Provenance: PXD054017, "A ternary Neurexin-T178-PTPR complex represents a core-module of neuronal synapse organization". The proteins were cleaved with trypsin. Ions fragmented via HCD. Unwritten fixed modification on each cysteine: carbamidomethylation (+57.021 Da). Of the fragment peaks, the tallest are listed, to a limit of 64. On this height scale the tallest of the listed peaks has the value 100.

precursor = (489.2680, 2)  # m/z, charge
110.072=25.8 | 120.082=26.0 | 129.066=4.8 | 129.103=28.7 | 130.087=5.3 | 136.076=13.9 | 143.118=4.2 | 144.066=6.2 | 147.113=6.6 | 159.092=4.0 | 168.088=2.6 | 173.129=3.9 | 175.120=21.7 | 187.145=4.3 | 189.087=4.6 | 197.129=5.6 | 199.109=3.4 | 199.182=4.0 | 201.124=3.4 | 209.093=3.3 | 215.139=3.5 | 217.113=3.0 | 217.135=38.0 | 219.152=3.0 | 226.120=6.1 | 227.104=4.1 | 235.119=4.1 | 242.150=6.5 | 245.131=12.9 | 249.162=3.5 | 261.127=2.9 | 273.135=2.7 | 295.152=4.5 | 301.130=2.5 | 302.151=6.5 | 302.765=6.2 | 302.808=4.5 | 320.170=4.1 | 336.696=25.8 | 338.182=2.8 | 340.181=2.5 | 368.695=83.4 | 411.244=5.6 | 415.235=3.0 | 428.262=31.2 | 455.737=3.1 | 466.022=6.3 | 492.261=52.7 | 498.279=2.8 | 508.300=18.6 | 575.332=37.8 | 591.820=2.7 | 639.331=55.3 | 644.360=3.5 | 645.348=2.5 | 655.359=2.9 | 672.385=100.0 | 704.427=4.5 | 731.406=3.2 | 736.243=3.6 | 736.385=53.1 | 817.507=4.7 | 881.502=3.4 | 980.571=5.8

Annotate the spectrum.
120.08 → Imm-F
129.07 → b2
175.12 → y1
242.15 → b3
302.15 → int. PFG
320.17 → y5++
336.70 → y6-CH4SO++
368.70 → y6++
415.24 → int. GLPF
428.26 → y4-CH4SO
492.26 → y4
575.33 → y5-CH4SO
639.33 → y5
672.39 → y6-CH4SO
736.39 → y6

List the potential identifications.
AGLPFGLM[+15.9949]R
Assignment confidence: 0.99

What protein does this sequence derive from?
Adhesion G protein-coupled receptor L1 (Adgrl1, Q80TR1, Mus musculus), residues 28 to 36 (not unique: other genes encoding it, 1).

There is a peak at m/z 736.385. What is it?
You are looking at y6 at m/z 736.385, which corresponds to the last 6 residues (PFGLMR), charge 1+.

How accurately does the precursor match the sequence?
With a calculated m/z of 489.2655, the error comes to +5.1 ppm.

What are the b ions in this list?
b2 and b3.